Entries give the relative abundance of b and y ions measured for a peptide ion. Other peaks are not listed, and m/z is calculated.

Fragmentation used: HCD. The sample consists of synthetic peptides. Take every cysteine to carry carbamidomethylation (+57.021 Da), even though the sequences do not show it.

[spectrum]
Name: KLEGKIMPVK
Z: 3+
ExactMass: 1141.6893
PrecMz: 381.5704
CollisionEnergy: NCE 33
m/z | 相対強度 | 帰属
147.113 | 100 | y1
172.121 | 5 | y3++
242.186 | 8 | b2
246.181 | 24 | y2
343.234 | 92 | y3
371.229 | 8 | b3
386.741 | 11 | y7++
400.739 | 5 | b7++
428.250 | 18 | b4
451.262 | 5 | y8++
474.274 | 42 | y4
556.345 | 21 | b5
587.359 | 13 | y5
772.475 | 18 | y7
800.470 | 5 | b7
901.518 | 8 | y8

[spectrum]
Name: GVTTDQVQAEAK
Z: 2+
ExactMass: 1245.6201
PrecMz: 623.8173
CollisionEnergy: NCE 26
m/z | 相対強度 | 帰属
147.113 | 12 | y1
157.097 | 40 | b2
218.150 | 30 | y2
258.145 | 35 | b3
347.193 | 14 | y3
359.193 | 4 | b4
387.211 | 2 | y7++
418.230 | 32 | y4
444.725 | 5 | y8++
474.219 | 6 | b5
495.249 | 16 | y9++
545.772 | 100 | y10++
546.288 | 78 | y5
595.307 | 2 | y11++
602.278 | 5 | b6
645.357 | 36 | y6
701.346 | 8 | b7
773.415 | 29 | y7
829.405 | 3 | b8
888.442 | 66 | y8
900.442 | 3 | b9
989.490 | 55 | y9
1029.485 | 4 | b10
1090.537 | 46 | y10
1100.522 | 2 | b11

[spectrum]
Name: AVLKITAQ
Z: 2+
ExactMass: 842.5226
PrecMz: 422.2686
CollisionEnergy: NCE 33
m/z | 相対強度 | 帰属
147.076 | 100 | y1
171.113 | 58 | b2
218.114 | 30 | y2
284.197 | 9 | b3
319.161 | 16 | y3
432.245 | 17 | y4
525.376 | 8 | b5
560.340 | 33 | y5
626.424 | 12 | b6
673.424 | 75 | y6

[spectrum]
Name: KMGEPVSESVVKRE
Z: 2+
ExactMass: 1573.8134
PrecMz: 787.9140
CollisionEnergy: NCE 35
m/z | 相対強度 | 帰属
148.060 | 2 | y1
260.143 | 7 | b2
304.162 | 6 | y2
317.164 | 3 | b3
432.257 | 4 | y3
446.207 | 18 | b4
467.254 | 2 | y8++
531.325 | 5 | y4
543.260 | 2 | b5
565.314 | 19 | y10++
629.836 | 1 | y11++
630.393 | 3 | y5
642.328 | 3 | b6
658.346 | 7 | y12++
714.387 | 2 | b13++
717.425 | 18 | y6
723.867 | 7 | y13++
729.360 | 2 | b7
846.468 | 9 | y7
933.500 | 29 | y8
1032.568 | 10 | y9
1044.503 | 1 | b10
1129.621 | 100 | y10
1258.664 | 3 | y11
1315.685 | 24 | y12
1446.726 | 9 | y13

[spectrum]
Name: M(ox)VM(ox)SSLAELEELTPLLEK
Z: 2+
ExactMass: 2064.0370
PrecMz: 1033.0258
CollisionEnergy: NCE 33
m/z | 相対強度 | 帰属
147.113 | 6 | y1
247.111 | 29 | b2
276.155 | 12 | y2
389.239 | 16 | y3
394.146 | 39 | b3
481.179 | 8 | b4
502.324 | 3 | y4
568.211 | 5 | b5
599.376 | 100 | y5
681.295 | 5 | b6
700.424 | 31 | y6
752.332 | 6 | b7
813.508 | 10 | y7
881.374 | 5 | b8
942.551 | 14 | y8
994.458 | 4 | b9
1071.593 | 19 | y9
1123.501 | 2 | b10
1184.677 | 22 | y10
1313.720 | 22 | y11
1384.757 | 30 | y12
1497.841 | 13 | y13
1584.873 | 6 | y14
1671.905 | 8 | y15
1818.941 | 2 | y16

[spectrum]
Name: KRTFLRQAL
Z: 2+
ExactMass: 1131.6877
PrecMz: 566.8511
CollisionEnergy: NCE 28
m/z | 相対強度 | 帰属
132.102 | 21 | y1
285.203 | 26 | b2
401.756 | 74 | b6++
465.785 | 42 | b7++
501.304 | 53 | b8++
502.804 | 68 | y8++
747.451 | 37 | y6
848.499 | 100 | y7

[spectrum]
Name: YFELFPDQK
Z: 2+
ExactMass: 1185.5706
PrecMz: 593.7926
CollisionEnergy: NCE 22
m/z | 相対強度 | 帰属
147.113 | 4 | y1
275.171 | 11 | y2
311.139 | 66 | b2
390.198 | 8 | y3
440.182 | 45 | b3
487.251 | 55 | y4
512.261 | 8 | y8++
553.266 | 26 | b4
634.320 | 65 | y5
700.334 | 18 | b5
747.404 | 41 | y6
876.446 | 100 | y7
1023.515 | 17 | y8

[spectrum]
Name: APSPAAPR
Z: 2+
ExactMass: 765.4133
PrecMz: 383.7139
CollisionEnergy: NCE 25
m/z | 相対強度 | 帰属
169.097 | 39 | b2
256.129 | 22 | b3
256.153 | 92 | y5++
272.172 | 6 | y2
299.669 | 25 | y6++
343.209 | 10 | y3
348.195 | 62 | y7++
414.246 | 23 | y4
511.299 | 100 | y5
598.331 | 89 | y6
695.383 | 7 | y7

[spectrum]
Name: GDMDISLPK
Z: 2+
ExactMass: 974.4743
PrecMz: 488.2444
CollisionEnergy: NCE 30
m/z | 相対強度 | 帰属
147.113 | 17 | y1
173.056 | 21 | b2
244.166 | 100 | y2
304.096 | 3 | b3
357.250 | 10 | y3
402.220 | 5 | y7++
419.123 | 10 | b4
444.282 | 32 | y4
532.207 | 2 | b5
557.366 | 37 | y5
672.393 | 74 | y6
803.433 | 32 | y7

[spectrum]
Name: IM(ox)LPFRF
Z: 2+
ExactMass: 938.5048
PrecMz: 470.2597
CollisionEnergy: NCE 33
m/z | 相対強度 | 帰属
261.127 | 42 | b2
283.658 | 3 | y4++
322.187 | 2 | y2
340.200 | 2 | y5++
374.211 | 4 | b3
469.256 | 4 | y3
566.309 | 100 | y4
679.393 | 90 | y5
826.428 | 26 | y6

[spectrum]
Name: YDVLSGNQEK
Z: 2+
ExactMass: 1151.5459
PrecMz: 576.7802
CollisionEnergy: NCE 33
m/z | 相対強度 | 帰属
147.113 | 8 | y1
276.155 | 4 | y2
279.098 | 100 | b2
378.166 | 35 | b3
388.201 | 2 | y7++
404.214 | 5 | y3
491.250 | 1 | b4
518.257 | 5 | y4
575.278 | 28 | y5
662.310 | 100 | y6
775.394 | 63 | y7
874.463 | 26 | y8
989.490 | 13 | y9

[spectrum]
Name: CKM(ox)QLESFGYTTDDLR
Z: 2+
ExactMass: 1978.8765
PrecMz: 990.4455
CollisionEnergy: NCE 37
m/z | 相対強度 | 帰属
175.119 | 22 | y1
288.203 | 100 | y2
289.133 | 24 | b2
403.230 | 18 | y3
436.168 | 7 | b3
619.305 | 4 | y5
720.352 | 8 | y6
883.416 | 4 | y7
940.437 | 16 | y8
1087.505 | 8 | y9
1174.537 | 23 | y10
1303.580 | 20 | y11
1416.664 | 9 | y12
1544.723 | 6 | y13